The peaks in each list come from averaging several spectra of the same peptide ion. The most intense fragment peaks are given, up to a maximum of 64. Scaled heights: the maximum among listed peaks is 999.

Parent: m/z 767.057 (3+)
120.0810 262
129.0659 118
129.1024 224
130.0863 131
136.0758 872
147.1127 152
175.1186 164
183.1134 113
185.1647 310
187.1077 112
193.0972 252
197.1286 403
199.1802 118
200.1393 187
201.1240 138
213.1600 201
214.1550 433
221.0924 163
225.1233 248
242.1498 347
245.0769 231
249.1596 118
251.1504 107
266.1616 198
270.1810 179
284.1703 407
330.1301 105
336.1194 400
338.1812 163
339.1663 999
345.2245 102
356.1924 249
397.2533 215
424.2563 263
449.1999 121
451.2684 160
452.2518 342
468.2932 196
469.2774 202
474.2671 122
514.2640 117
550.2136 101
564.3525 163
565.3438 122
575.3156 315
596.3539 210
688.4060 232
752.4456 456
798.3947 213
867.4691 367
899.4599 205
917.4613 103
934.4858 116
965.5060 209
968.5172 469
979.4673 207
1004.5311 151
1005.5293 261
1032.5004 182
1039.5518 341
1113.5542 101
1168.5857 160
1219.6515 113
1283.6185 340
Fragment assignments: 147.1127 is y1, 284.1703 is y2, 397.2533 is y3, 468.2932 is y4, 596.3539 is y5, 752.4456 is y7, 867.4691 is y8, 968.5172 is y9, 1039.5518 is y10, 1168.5857 is y11, 1283.6185 is y12, 242.1498 is b2, 356.1924 is b3, 469.2774 is b4, 917.4613 is b8, 129.1024 is y1-18, 130.0863 is y1-17, 266.1616 is y2-18, 225.1233 is b2-17, 338.1812 is b3-18, 339.1663 is b3-17, 451.2684 is b4-18, 452.2518 is b4-17, 564.3525 is b5-18, 899.4599 is b8-18, 1113.5542 is b10-18, 214.1550 is a2, 193.0972 is internal GY-28, 221.0924 is internal GY, 245.0769 is internal DE, 251.1504 is internal LH, 330.1301 is internal DVD, 336.1194 is internal GYD, 449.1999 is internal LGYD, 136.0758 is imm(Y)
Candidates, best first:
  QLNLLGYDVDEATDGVQALHK (near certain)
Elemental formula: C100H159N27O35 | Monoisotopic mass: 2298.1492 Da | Explained intensity: 65% | Backbone bonds with an ion: 15 of 20

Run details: The sample under study is from Escherichia coli. The fragmentation method was HCD.